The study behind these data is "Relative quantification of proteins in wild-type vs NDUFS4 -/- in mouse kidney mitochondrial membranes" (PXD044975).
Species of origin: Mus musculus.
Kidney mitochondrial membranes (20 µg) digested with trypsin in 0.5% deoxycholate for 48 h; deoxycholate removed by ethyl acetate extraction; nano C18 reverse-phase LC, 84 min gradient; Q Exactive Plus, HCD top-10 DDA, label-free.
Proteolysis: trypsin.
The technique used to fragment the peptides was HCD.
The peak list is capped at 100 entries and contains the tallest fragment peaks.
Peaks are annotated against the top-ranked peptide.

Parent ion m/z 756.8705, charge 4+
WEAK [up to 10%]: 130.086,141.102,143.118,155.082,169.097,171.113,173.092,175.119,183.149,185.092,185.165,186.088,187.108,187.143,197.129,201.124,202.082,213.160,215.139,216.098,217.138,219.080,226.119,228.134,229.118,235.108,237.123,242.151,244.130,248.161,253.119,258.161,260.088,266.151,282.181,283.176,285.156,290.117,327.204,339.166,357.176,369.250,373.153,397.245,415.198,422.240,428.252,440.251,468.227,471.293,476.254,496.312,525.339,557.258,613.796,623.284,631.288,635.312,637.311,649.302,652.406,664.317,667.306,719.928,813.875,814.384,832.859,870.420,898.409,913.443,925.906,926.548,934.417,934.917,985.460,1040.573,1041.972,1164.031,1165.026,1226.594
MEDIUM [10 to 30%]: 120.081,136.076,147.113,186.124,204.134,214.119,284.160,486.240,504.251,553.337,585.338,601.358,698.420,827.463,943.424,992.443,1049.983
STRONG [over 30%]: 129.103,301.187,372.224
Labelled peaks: 129.103: y1-H2O, 130.086: y1-NH3, 141.102: internal AP-CO, 143.118: internal VA-CO, 147.113: y1, 155.082: internal PG, 169.097: internal AP, 171.113: internal VA, 186.088: internal GQ, 186.124: y2-H2O, 187.108: y2-NH3, 187.143: internal LT-CO, 197.129: internal LT-H2O, 201.124: internal VE-CO, 202.082: internal NS, 204.134: y2, 214.119: internal VN, 215.139: internal LT, 216.098: internal SQ, 219.080: internal MS, 226.119: b2-H2O, 228.134: internal IN, 229.118: internal VE, 242.151: internal QL, 244.130: b2, 260.088: internal SGD, 283.176: y3-H2O, 284.160: y3-NH3, 285.156: internal NVA, 301.187: y3, 327.204: internal INV, 339.166: internal EIN-H2O, 357.176: internal EIN, 372.224: y4, 471.293: y5, 557.258: b9(2+), 585.338: y6, 613.796: b10(2+), 664.317: b11(2+), 698.420: y7, 813.875: b14(2+), 814.384: b14(2+) 13C, 827.463: y8, 870.420: a7, 898.409: b7, 934.417: b17-H2O(2+), 934.917: b17-NH3(2+), 943.424: b17(2+), 1040.573: y10, 1049.983: b19(2+), 1164.031: b21(2+), 1226.594: b10
Proposed sequence: KN[Deamidated]HKEEMSQLTGQNSGDVNVEINVAPGK
Reliability: probable
Mods: deamidation on N2; Precursor mass error: -3.0 ppm; Share of listed intensity explained: 65%; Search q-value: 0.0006; Organism: Homo sapiens; Precursor neutral mass: 3023.453 Da; Residues whose order the peaks leave open: K1-N2, H3-M7, S8-Q9, G12-N14, S15-D17